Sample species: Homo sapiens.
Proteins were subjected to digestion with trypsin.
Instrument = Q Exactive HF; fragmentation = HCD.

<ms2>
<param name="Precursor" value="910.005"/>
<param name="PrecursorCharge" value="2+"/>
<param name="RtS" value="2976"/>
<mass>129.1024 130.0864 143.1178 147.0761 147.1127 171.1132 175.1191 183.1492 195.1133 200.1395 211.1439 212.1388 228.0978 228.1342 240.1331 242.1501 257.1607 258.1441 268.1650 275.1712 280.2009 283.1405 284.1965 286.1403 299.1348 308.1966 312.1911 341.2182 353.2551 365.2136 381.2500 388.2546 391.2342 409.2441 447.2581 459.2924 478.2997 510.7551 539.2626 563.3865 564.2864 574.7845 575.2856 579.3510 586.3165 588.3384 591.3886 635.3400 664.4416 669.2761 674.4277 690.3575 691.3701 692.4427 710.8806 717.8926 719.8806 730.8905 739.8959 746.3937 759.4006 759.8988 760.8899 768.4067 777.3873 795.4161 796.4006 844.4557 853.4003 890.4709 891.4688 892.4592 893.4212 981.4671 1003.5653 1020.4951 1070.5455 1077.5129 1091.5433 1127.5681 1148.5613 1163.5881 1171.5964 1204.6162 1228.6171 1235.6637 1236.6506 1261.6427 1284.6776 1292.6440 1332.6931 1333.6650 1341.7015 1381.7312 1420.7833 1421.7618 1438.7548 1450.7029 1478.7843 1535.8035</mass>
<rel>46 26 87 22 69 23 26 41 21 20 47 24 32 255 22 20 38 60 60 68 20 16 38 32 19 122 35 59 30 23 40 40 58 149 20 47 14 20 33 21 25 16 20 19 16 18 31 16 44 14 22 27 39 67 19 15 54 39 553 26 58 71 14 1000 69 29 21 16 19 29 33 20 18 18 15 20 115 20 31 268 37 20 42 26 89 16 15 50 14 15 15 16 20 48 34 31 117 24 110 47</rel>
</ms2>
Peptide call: LGLPPLTPE(cam)QQEALQK - 0.70
Labelled peaks:
mz,ion
129.1024,y1-H2O
130.0864,y1-NH3
143.1178,a2
147.1127,y1
171.1132,b2
183.1492,internal-LP-CO
195.1133,internal-PP
211.1439,internal-LP
242.1501,internal-LQ
257.1607,y2-H2O
258.1441,y2-NH3
268.1650,internal-GLP
275.1712,y2
284.1965,b3
308.1966,internal-LPP
312.1911,internal-PLT
353.2551,a4
381.2500,b4
388.2546,y3
409.2441,internal-PPLT
459.2924,y4
478.2997,b5
564.2864,y9++
588.3384,y5
591.3886,b6
674.4277,b7-H2O
710.8806,y12-H2O++
719.8806,y12++
759.4006,y13-H2O++
759.8988,y13-NH3++
768.4067,y13++
844.4557,y7
1127.5681,y9
1228.6171,y10
1341.7015,y11
1438.7548,y12
1535.8035,y13